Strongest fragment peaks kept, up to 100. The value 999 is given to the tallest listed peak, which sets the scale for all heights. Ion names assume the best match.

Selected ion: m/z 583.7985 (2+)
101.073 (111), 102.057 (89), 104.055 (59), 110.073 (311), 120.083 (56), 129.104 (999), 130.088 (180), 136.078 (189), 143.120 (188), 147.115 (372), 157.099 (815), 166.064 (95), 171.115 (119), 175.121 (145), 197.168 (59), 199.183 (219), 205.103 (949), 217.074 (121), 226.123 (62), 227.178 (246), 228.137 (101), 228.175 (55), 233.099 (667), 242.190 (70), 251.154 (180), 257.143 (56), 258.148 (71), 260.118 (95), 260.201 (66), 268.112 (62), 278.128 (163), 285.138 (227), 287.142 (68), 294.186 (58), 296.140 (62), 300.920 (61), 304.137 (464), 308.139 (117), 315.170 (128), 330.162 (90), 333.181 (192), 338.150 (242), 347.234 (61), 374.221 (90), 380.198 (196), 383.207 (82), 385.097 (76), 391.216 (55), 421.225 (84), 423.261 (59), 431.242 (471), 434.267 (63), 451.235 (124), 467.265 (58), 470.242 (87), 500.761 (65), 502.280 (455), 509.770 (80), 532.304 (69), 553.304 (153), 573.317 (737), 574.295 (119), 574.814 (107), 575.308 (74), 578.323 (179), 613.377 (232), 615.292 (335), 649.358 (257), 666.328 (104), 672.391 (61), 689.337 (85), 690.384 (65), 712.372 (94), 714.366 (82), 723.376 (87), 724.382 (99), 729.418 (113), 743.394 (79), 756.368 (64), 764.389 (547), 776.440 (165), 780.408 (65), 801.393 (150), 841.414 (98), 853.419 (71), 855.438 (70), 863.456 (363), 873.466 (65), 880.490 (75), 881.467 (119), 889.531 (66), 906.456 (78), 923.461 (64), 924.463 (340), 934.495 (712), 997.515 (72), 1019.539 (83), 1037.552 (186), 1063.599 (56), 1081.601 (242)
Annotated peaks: 147.115 = y1 +K; 260.201 = y2 +L; 347.234 = y3 +S; 434.267 = y4 +S; 578.323 = y6 +GS; 649.358 = y7 +A; 764.389 = y8 +N[Deamidated]; 863.456 = y9 +V; 934.495 = y10 +A; 233.099 = b2 +TM; 304.137 = b3 +A; 129.104 = y1-18; 130.088 = y1-17; 242.190 = y2-18; 205.103 = a2; 104.055 = imm(M)
Best candidate: TMAVN[Deamidated]AGSSSLK
Estimated confidence: secure
Elemental formula: C47H83N13O19S
Calculated monoisotopic mass: 1165.5649 Da
Precursor mass error: +15.0 ppm
Bond coverage: 9 of 11
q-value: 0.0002
Precursor neutral mass: 1165.582 Da
Order not fixed by the main ion series: T1-M2, G7-S8

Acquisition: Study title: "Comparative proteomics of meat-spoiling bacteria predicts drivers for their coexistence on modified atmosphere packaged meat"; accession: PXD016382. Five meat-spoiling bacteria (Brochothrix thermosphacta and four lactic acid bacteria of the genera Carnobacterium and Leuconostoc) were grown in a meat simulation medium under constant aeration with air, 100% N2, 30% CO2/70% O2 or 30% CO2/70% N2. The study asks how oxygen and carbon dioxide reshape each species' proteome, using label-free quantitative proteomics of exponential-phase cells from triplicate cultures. The sample: material: bacterial cells; medium: meat simulation medium; time: exponential growth phase. Enzyme: trypsin. For these measurements the instrument was Q Exactive HF-X and fragmentation was done by HCD.